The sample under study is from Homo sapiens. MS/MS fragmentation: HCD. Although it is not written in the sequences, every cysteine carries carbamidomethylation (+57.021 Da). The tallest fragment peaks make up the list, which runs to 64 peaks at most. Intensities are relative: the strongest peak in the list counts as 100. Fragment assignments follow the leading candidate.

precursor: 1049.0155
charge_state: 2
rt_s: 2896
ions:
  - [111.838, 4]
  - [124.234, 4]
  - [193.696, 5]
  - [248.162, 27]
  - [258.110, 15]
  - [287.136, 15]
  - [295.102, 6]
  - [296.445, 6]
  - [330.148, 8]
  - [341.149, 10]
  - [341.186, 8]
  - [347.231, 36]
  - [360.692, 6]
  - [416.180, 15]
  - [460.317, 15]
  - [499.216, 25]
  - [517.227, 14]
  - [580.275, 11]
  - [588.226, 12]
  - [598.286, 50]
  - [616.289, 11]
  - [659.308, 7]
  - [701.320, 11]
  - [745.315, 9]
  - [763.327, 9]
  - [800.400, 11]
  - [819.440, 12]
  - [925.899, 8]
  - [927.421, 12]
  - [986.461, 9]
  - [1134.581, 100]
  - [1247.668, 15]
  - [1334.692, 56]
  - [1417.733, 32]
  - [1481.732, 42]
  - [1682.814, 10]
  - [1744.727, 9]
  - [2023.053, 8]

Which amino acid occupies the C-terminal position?
Lysine [K].

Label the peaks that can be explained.
- y2, 248.16
- y3, 347.23
- y4, 460.32
- y7, 819.44
- y10, 1134.58
- y11, 1247.67
- y12, 1334.69
- y13, 1481.73
- b3, 287.14
- b4, 416.18
- b5, 517.23
- b6, 616.29
- b7, 763.33
- y13-CH4SO, 1417.73
- b5-H2O, 499.22
- b6-H2O, 598.29
- b7-H2O, 745.32
- internal QE, 258.11
- internal PMT, 330.15
- internal PMTEEI, 701.32

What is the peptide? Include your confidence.
* SAQETVM[Oxidation]SLSPMTEEIVTK | 0.99

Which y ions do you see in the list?
y2, y3, y4, y7, y10, y11, y12 and y13.

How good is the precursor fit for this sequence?
Compared with the calculated m/z (1049.0081), the error amounts to +7.0 ppm.